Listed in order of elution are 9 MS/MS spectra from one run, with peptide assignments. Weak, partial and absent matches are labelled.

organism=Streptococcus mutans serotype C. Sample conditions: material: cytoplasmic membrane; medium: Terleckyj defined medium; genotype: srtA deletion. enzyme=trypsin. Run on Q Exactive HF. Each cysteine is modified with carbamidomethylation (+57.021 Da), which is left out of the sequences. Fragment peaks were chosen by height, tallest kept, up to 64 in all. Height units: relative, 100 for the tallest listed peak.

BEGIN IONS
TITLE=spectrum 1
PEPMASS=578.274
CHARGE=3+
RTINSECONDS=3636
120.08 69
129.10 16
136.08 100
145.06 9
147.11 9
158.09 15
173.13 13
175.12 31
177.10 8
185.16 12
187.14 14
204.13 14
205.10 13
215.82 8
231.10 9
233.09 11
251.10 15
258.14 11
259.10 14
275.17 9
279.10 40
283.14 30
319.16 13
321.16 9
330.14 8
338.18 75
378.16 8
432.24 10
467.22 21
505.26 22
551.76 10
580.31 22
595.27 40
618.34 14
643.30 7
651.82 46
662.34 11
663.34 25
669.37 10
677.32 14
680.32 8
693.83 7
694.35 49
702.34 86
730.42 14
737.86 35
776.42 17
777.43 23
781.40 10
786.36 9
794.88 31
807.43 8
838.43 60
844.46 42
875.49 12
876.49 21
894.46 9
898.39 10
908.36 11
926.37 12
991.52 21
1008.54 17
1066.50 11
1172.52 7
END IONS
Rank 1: GSNATISGESLNLEYR plus a sodium ion in place of a proton (+21.982 Da), site not determined - 0.90
Matched peaks:
| m/z | ion |
|---|---|
| 175.12 | y1 +R |
| 338.18 | y2 +Y |
| 467.22 | y3 +E |
| 580.31 | y4 +L |
| 694.35 | y5 +N |
| 807.43 | y6 +L |
| 894.46 | y7 +S |
| 551.76 | y9^2 +GE[Cation:Na] |
| 595.27 | y10^2 +S |
| 651.82 | y11^2 +I |
| 702.34 | y12^2 +T |
| 737.86 | y13^2 +A |
| 794.88 | y14^2 +N |
| 145.06 | b2 +GS |
| 259.10 | b3 +N |
| 330.14 | b4 +A |
| 926.37 | b10 |
| 158.09 | y1-NH3 |
| 321.16 | y2-NH3 |
| 677.32 | y5-NH3 |
| 1172.52 | y10-NH3 |
| 643.30 | y11-NH3^2 |
| 693.83 | y12-NH3^2 |
| 786.36 | y14-NH3^2 |
| 908.36 | b10-H2O |
| 898.39 | a10 |
| 258.14 | int(ISG) |
| 136.08 | Imm-Y |

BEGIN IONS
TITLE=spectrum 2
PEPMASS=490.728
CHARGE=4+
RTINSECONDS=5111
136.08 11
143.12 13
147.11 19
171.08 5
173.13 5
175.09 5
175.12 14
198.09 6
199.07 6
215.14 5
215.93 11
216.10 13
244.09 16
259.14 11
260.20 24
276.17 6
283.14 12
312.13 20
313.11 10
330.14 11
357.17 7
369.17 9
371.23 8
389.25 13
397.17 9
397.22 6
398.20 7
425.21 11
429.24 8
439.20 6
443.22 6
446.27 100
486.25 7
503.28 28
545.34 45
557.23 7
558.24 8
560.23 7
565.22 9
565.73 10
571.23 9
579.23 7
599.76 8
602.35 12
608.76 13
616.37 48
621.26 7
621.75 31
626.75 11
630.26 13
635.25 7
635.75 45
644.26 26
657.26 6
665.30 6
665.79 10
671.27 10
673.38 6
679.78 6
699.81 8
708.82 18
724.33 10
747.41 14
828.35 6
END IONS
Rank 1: QSNITSLTSMGEAVNELK, carrying a calcium ion in place of two protons (+37.947 Da) at an undetermined site - 0.90
Matched peaks:
| m/z | ion |
|---|---|
| 147.11 | y1 +K |
| 260.20 | y2 +L |
| 503.28 | y4 +NE |
| 602.35 | y5 +V |
| 673.38 | y6 +A |
| 558.24 | y10^2 |
| 608.76 | y11^2 +T |
| 665.30 | y12^2 +L |
| 708.82 | y13^2 +S |
| 216.10 | b2 +QS |
| 330.14 | b3 +N |
| 443.22 | b4 +I |
| 371.23 | y3-H2O |
| 486.25 | y4-NH3 |
| 599.76 | y11-H2O^2 |
| 699.81 | y13-H2O^2 |
| 198.09 | b2-H2O |
| 199.07 | b2-NH3 |
| 312.13 | b3-H2O |
| 313.11 | b3-NH3 |
| 425.21 | b4-H2O |
| 357.17 | int(NEL) |

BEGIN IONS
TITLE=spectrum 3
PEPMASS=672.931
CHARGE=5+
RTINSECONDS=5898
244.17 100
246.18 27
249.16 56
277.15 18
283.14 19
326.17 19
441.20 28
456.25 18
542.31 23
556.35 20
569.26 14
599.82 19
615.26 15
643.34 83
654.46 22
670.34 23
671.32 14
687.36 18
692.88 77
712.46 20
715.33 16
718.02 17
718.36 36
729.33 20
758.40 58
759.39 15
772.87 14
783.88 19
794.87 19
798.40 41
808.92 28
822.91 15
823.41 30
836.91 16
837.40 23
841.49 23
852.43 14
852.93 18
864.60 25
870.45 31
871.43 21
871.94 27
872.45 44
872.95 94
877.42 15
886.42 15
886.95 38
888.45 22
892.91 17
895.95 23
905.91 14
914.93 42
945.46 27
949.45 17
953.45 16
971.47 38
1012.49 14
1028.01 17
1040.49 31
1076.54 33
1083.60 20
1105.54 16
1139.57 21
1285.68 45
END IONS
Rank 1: no reliable match

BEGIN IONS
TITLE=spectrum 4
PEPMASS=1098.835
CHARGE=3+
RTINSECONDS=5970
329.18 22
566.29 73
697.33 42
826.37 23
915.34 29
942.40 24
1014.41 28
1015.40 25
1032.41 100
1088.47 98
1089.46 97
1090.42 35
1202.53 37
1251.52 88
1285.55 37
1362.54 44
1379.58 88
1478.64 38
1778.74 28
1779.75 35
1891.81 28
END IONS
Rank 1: HFNNGEM[Oxidation]SVGLTVIDGQVQYFDEMGYQAK with an M+1 precursor - 0.90
Monoisotopic mass: 3292.4805 Da | Explained intensity: 85%
Matched peaks:
| m/z | ion |
|---|---|
| 566.29 | y5 |
| 697.33 | y6 +M |
| 826.37 | y7 +E |
| 1088.47 | y9 +FD |
| 1251.52 | y10 +Y |
| 1379.58 | y11 +Q |
| 1478.64 | y12 +V |
| 1778.74 | y15 +DGQ |
| 1891.81 | y16 +I |
| 1032.41 | b9 |
| 1202.53 | b11 +GL |
| 329.18 | y3-NH3 |
| 1362.54 | y11-NH3 |
| 915.34 | b8-H2O |
| 1014.41 | b9-H2O |
| 1015.40 | b9-NH3 |
| 1285.55 | b12-H2O |
| 1779.75 | y15 isotope |

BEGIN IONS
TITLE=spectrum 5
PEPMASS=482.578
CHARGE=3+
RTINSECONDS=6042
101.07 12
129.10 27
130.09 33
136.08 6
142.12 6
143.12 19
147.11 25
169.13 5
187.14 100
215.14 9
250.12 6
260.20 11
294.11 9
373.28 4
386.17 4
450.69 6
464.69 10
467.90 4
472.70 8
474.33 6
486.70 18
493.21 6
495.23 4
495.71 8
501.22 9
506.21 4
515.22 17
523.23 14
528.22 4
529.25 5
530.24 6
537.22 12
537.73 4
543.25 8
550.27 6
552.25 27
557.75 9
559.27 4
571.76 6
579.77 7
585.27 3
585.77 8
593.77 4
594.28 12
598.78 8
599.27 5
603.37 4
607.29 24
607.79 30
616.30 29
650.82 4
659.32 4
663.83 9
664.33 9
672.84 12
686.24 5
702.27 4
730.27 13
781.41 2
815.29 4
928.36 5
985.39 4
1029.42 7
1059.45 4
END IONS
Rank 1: TINYEAIETLLK, carrying a calcium ion in place of two protons (+37.947 Da) at an undetermined site - 0.90
Matched peaks:
| m/z | ion |
|---|---|
| 147.11 | y1 +K |
| 260.20 | y2 +L |
| 373.28 | y3 +L |
| 187.14 | y3^2 |
| 474.33 | y4 +T |
| 603.37 | y5 +E |
| 559.27 | y9^2 |
| 616.30 | y10^2 +N |
| 672.84 | y11^2 +I |
| 215.14 | b2 +TI |
| 730.27 | b6 |
| 129.10 | y1-H2O |
| 130.09 | y1-NH3 |
| 550.27 | y9-H2O^2 |
| 607.29 | y10-H2O^2 |
| 607.79 | y10-NH3^2 |
| 663.83 | y11-H2O^2 |
| 664.33 | y11-NH3^2 |
| 702.27 | a6 |
| 136.08 | Imm-Y |

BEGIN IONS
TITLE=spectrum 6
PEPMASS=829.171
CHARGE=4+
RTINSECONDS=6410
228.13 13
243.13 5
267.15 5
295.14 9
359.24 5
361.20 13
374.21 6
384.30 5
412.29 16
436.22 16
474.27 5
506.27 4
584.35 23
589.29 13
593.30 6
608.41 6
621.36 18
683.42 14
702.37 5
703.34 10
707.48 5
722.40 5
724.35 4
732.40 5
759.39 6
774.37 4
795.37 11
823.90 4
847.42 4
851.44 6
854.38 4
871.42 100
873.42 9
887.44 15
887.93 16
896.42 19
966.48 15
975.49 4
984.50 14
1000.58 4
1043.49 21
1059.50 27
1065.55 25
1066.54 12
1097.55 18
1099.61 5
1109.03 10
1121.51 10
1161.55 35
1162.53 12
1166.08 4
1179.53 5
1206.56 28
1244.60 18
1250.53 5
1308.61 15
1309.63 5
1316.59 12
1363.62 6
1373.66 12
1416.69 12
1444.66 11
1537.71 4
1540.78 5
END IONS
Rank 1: KLGIPVVAM[Oxidation]VDTNADPDDIDVIIPANDDAIR plus a sodium ion in place of a proton (+21.982 Da), site not determined - 0.40
Matched peaks:
| m/z | ion |
|---|---|
| 359.24 | y3 +AIR |
| 474.27 | y4 +D |
| 589.29 | y5 +D |
| 703.34 | y6 +N |
| 774.37 | y7 +A |
| 871.42 | y8 +P |
| 436.22 | y8^2 |
| 984.50 | y9 +I |
| 887.44 | y16^2 |
| 412.29 | b4 |
| 608.41 | b6 +PV |
| 707.48 | b7 +V |
| 1540.78 | b15 |
| 887.93 | b17^2 +PD[Cation:Na] |
| 1059.50 | b20^2 +DID |
| 1109.03 | b21^2 +V |
| 384.30 | a4 |

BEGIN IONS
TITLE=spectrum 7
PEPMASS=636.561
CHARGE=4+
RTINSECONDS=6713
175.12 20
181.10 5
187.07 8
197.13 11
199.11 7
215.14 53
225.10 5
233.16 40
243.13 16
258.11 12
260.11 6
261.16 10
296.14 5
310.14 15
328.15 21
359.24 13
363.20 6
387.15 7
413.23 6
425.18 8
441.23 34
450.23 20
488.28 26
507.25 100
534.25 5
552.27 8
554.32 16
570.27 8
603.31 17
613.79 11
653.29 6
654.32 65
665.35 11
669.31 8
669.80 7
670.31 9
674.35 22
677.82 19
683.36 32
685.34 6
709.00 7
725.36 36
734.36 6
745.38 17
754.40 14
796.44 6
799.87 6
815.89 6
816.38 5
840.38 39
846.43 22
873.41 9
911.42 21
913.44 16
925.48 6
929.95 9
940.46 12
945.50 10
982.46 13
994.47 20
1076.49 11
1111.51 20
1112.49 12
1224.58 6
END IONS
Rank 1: no reliable match

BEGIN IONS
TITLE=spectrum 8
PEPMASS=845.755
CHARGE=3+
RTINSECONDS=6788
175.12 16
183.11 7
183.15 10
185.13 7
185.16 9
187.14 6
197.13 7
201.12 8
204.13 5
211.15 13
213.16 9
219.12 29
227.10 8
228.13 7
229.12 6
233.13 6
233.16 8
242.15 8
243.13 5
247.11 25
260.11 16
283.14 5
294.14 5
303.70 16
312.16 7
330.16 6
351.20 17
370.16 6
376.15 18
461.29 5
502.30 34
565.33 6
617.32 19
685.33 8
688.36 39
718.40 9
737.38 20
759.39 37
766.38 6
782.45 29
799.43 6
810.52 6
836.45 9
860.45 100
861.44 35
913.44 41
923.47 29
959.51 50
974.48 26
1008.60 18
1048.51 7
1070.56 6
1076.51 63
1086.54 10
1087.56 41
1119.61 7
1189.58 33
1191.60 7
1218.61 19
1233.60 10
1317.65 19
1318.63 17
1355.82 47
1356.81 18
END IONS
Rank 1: FLASHELDYIQMQVTAADE[Methyl]ALR - 0.85
Monoisotopic mass: 2534.2475 Da | Explained intensity: 53%
Matched peaks:
| m/z | ion |
|---|---|
| 175.12 | y1 +R |
| 502.30 | y4 +E[Methyl]AL |
| 617.32 | y5 +D |
| 688.36 | y6 +A |
| 759.39 | y7 +A |
| 860.45 | y8 +T |
| 959.51 | y9 +V |
| 1087.56 | y10 +Q |
| 1218.61 | y11 +M |
| 685.33 | b6 |
| 913.44 | b8 +LD |
| 1076.51 | b9 +Y |
| 1189.58 | b10 +I |
| 1317.65 | b11 +Q |
| 1070.56 | y10-NH3 |
| 233.16 | a2 |
| 1048.51 | a9 |
| 183.11 | int(VT-H2O) |
| 185.13 | int(LA) |
| 201.12 | int(VT) |
| 228.13 | int(QV) |
| 229.12 | int(LD) |
| 242.15 | int(IQ) |
| 243.13 | int(EL) |
| 260.11 | int(QM) |

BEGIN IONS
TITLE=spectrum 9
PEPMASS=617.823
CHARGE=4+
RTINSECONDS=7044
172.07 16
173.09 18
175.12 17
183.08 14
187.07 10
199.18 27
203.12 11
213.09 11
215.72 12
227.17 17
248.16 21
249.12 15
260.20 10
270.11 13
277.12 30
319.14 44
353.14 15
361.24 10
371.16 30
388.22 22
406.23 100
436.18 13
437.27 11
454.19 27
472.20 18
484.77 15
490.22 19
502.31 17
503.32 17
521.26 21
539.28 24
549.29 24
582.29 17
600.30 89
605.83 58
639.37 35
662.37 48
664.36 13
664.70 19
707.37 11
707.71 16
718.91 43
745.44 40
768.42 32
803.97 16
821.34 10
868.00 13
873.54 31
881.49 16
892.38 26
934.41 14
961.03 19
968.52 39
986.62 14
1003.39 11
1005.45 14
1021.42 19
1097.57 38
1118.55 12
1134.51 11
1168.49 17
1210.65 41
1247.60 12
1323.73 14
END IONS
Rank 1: EAFEAYRQEEDILKEIAATLK with an M+1 precursor - 0.90
Monoisotopic mass: 2466.2642 Da | Explained intensity: 15%
Matched peaks:
| m/z | ion |
|---|---|
| 260.20 | y2 +LK |
| 361.24 | y3 +T |
| 503.32 | y5 +AA |
| 745.44 | y7 +EI |
| 873.54 | y8 +K |
| 437.27 | y8^2 |
| 986.62 | y9 +L |
| 664.36 | y17^3 |
| 707.37 | y18^3 +E |
| 183.08 | b2-H2O |
| 173.09 | a2 |
| 664.70 | y17^3 isotope |
| 707.71 | y18^3 isotope |